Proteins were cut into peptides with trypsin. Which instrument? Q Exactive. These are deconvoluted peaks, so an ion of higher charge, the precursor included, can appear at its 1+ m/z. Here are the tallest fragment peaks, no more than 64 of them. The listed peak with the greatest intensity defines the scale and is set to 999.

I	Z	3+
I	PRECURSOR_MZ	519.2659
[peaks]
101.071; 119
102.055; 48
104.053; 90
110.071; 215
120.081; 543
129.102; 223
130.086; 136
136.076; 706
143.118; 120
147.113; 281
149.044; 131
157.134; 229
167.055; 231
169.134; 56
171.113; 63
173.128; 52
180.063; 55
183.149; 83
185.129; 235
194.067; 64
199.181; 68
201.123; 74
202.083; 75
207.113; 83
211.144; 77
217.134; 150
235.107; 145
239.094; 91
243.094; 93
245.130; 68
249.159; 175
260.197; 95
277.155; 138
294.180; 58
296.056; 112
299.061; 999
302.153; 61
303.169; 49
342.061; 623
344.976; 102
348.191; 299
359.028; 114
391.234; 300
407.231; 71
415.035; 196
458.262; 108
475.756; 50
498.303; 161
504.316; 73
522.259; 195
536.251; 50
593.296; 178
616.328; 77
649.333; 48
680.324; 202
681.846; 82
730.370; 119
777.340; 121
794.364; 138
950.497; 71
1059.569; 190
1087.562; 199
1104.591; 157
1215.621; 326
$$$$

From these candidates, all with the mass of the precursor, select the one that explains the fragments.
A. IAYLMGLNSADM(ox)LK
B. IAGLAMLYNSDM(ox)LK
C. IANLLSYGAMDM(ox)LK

A

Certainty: secure
Labelled peaks: {"imm M": 104.05, "y1-H2O": 129.10, "y1-NH3": 130.09, "imm Y": 136.08, "y1": 147.11, "a2": 157.13, "b2": 185.13, "y2": 260.20, "internal-LMG": 302.15, "b3": 348.19, "y3": 407.23, "y4-CH4SO": 458.26, "y4": 522.26, "y5": 593.30, "y6-CH4SO": 616.33, "b6": 649.33, "y6": 680.32, "y7-CH4SO": 730.37, "y7-NH3": 777.34, "y7": 794.36}